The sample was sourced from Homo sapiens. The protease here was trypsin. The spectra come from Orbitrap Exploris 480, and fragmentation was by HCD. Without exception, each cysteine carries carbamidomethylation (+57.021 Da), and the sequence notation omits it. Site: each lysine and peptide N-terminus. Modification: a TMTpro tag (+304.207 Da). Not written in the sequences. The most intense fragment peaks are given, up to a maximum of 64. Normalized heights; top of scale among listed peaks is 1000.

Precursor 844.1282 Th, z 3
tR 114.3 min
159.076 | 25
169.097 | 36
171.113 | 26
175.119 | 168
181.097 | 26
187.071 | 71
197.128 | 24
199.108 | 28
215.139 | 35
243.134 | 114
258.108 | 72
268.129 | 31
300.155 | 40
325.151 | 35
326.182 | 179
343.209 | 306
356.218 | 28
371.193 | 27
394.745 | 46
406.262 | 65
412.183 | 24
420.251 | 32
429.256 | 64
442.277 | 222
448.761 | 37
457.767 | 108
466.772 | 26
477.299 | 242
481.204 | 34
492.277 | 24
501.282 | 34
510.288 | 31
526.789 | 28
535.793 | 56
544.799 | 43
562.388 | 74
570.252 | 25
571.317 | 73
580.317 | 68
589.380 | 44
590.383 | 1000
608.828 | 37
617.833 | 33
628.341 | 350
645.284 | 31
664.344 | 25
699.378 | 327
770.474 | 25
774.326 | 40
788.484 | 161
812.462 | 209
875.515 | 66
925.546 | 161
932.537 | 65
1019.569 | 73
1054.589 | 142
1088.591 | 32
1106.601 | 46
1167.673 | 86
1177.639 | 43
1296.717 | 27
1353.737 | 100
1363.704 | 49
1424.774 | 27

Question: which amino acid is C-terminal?
R (arginine).

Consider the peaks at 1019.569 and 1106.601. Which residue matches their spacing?
The spacing comes out at 87.032. That corresponds to serine (S), residue mass 87.032.

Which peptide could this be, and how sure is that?
TALPTSGSSAGELELLAGEVPAR
Confidence: almost certain

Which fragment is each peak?
* 159.076 = internal-SA
* 169.097 = internal-PA
* 171.113 = internal-PT-CO
* 175.119 = y1
* 181.097 = internal-PT-H2O
* 187.071 = internal-GE
* 197.128 = internal-VP
* 199.108 = internal-PT
* 215.139 = internal-EL-CO
* 243.134 = internal-EL
* 258.108 = internal-AGE
* 300.155 = internal-GEL
* 326.182 = y3-NH3
* 343.209 = y3
* 356.218 = internal-LEL
* 371.193 = internal-AGEL
* 406.262 = b1
* 442.277 = y4
* 477.299 = b2
* 562.388 = a3
* 571.317 = y5
* 590.383 = b3
* 628.341 = y6
* 699.378 = y7
* 770.474 = b5-H2O
* 788.484 = b5
* 812.462 = y8
* 875.515 = b6
* 925.546 = y9
* 932.537 = b7
* 1019.569 = b8
* 1054.589 = y10
* 1088.591 = b9-H2O
* 1106.601 = b9
* 1167.673 = y11
* 1177.639 = b10
* 1296.717 = y12
* 1353.737 = y13
* 1363.704 = b12
* 1424.774 = y14